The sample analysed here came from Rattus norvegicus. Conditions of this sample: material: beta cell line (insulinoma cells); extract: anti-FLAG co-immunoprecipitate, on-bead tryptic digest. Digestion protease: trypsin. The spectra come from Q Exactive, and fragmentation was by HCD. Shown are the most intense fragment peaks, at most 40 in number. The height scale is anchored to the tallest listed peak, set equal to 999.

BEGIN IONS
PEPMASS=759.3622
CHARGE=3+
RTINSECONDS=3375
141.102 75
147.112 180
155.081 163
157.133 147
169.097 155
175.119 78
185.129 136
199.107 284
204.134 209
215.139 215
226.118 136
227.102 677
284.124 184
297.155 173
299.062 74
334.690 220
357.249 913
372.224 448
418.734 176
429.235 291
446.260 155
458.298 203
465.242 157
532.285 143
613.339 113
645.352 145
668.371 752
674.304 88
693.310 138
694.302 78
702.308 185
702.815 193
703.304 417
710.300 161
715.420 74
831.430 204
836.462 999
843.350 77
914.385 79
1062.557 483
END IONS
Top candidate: EQSGSEELAGPEPEPAPAQPQK - low, 60%; else anything else - low, 40%
Neutral mass: 2275.065 Da
Peak identities: 147.11: y1 | 226.12: AGP internal | 284.12: GPE internal | 297.16: PAQ internal | 334.69: y6^2 | 372.22: y3 | 418.73: y8^2 | 465.24: PAPAQ internal | 668.37: y6 | 836.46: y8 | 1062.56: y10